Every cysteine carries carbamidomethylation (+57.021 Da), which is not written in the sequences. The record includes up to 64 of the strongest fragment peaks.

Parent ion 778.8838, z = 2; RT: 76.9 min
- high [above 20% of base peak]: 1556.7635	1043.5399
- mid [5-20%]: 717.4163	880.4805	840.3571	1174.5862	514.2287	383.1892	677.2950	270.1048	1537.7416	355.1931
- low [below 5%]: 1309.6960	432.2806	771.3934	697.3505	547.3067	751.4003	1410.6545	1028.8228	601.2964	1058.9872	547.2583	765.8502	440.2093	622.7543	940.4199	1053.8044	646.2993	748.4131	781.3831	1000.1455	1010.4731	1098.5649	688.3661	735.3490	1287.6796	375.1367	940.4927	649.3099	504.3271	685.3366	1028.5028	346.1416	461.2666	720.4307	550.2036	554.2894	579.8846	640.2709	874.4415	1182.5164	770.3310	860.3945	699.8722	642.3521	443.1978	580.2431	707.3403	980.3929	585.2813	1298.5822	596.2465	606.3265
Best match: PGDLMYYGIDATIK 99%
Monoisotopic mass: 1555.7592 Da
Precursor mass error: -4.0 ppm
Bond coverage: 8 of 13
Peptide ends: one end was not made by the enzyme
Stretches of unproven order: P1-D3, G8-I9, A11-I13
Peak assignments:
1556.7635 → parent
1043.5399 → y9
717.4163 → y7
880.4805 → y8
840.3571 → b7
1174.5862 → y10
514.2287 → b5
383.1892 → b4
677.2950 → b6
270.1048 → b3
432.2806 → y4
547.3067 → y5
1410.6545 → b13
1010.4731 → b9
1287.6796 → y11

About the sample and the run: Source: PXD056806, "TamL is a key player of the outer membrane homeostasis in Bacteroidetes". Organism: Flavobacterium johnsoniae. Digestion was done with trypsin. Acquired on timsTOF Pro.